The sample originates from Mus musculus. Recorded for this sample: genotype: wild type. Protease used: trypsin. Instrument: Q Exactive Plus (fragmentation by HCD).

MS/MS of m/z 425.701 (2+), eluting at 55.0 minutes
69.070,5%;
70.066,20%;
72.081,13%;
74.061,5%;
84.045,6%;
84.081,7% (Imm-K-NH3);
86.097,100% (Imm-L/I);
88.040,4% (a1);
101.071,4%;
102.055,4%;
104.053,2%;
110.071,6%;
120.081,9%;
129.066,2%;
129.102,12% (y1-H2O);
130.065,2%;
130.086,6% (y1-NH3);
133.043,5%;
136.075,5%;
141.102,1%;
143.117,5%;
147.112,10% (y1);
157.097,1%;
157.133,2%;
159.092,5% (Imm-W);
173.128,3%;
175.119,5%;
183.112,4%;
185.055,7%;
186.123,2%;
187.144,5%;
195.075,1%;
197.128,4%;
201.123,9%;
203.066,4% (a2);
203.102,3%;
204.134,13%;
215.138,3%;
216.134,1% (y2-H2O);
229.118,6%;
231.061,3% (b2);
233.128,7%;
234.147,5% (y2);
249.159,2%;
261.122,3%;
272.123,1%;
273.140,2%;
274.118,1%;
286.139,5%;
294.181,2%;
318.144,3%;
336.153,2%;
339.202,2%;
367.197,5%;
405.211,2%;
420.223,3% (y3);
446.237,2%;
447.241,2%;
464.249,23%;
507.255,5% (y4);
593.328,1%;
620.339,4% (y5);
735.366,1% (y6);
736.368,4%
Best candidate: DDLSWSK - high, 99%
PTMs: none
Calculated mass: 849.3868 Da
Matched intensity: 43%
Cleavages seen: 6 of 6
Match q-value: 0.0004
Protein: Gamma-aminobutyric acid type B receptor subunit 1 (Gabbr1, Q9WV18)
Residues: 557-563
Organism: Mus musculus
Stretches of unproven order: none